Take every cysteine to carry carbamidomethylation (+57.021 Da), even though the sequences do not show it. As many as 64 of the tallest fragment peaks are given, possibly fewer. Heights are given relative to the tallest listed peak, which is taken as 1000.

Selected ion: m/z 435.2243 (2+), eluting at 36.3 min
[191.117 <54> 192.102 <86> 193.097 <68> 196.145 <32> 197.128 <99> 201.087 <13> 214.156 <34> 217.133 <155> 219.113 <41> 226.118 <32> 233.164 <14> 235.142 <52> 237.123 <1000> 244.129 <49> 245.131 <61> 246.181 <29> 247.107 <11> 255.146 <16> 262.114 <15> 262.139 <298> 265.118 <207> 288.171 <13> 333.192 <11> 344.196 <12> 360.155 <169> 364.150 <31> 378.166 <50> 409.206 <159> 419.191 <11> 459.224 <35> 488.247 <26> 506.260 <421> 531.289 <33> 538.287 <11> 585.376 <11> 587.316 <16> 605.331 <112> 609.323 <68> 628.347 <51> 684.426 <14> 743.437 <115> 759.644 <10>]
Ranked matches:
* TYVPFDK (confidence 0.99)
Theoretical neutral mass: 868.4331 Da
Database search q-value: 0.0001
Protein: EF-hand domain-containing protein (LMXM_15_1340, E9AQC6)
Position in protein: 348-354
Precursor neutral mass: 868.434 Da
Order not fixed by the main ion series: T1-Y2, D6-K7
Peak assignments:
[191.117 <54> [n/a] 192.102 <86> [n/a] 193.097 <68> [n/a] 196.145 <32> [n/a] 197.128 <99> [internal VP] 201.087 <13> [n/a] 214.156 <34> [n/a] 217.133 <155> [n/a] 219.113 <41> [n/a] 226.118 <32> [n/a] 233.164 <14> [n/a] 235.142 <52> [n/a] 237.123 <1000> [a2] 244.129 <49> [y2-H2O] 245.131 <61> [n/a] 246.181 <29> [n/a] 247.107 <11> [b2-H2O] 255.146 <16> [n/a] 262.114 <15> [n/a] 262.139 <298> [y2] 265.118 <207> [b2] 288.171 <13> [n/a] 333.192 <11> [n/a] 344.196 <12> [internal VPF] 360.155 <169> [internal PFD] 364.150 <31> [n/a] 378.166 <50> [n/a] 409.206 <159> [y3] 419.191 <11> [n/a] 459.224 <35> [internal VPFD] 488.247 <26> [y4-H2O] 506.260 <421> [y4] 531.289 <33> [n/a] 538.287 <11> [n/a] 585.376 <11> [n/a] 587.316 <16> [y5-H2O] 605.331 <112> [y5] 609.323 <68> [n/a] 628.347 <51> [n/a] 684.426 <14> [n/a] 743.437 <115> [n/a] 759.644 <10> [n/a]]

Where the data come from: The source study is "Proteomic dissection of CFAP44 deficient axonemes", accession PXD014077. The biological source of the sample is Leishmania mexicana MHOM/GT/2001/U1103. The proteins underwent trypsin digestion. MS/MS on Q Exactive, fragmentation by HCD.